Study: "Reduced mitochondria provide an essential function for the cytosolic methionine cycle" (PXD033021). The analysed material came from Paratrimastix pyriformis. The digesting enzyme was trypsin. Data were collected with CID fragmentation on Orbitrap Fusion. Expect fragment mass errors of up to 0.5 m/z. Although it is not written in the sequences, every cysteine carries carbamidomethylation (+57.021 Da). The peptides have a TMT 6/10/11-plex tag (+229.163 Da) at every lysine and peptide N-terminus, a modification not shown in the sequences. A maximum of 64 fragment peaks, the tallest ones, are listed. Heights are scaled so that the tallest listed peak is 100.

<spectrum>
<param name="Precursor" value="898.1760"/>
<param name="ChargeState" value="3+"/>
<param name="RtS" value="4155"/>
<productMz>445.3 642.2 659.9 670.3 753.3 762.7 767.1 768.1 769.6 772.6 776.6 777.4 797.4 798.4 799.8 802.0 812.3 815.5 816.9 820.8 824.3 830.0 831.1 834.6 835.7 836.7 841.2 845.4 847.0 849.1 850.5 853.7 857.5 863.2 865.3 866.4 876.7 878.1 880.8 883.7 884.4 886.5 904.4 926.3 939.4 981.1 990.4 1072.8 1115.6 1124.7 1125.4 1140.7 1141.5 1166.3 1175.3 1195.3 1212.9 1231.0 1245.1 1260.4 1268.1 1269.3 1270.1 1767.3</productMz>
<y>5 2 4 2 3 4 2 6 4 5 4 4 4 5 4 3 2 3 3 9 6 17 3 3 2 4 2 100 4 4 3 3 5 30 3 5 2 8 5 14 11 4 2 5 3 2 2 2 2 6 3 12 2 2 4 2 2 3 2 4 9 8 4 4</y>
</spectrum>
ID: NTPQQQPATKPATRPLNSVVS
Confidence in the match: secure
Next best: none close
Calculated mass: 2691.5074 Da | Precursor mass error: -0.4 ppm | Explained intensity: 21% | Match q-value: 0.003 | Protein: Ribosome production factor 1 (PAPYR_6219, A0ABQ8UI52) | Species: Paratrimastix pyriformis | Order taken from the database: P3-Q4, P7-K10, P11-S18
Annotation: b20 3+ (863.2) | y15 2+ (883.7) | y11 (1140.7) | y19 2+ (1124.7) | b5 (798.4) | b2 (445.3) | y15 (1767.3) | y20 2+ (1175.3) | b4 (670.3) | b18 2+ (1195.3)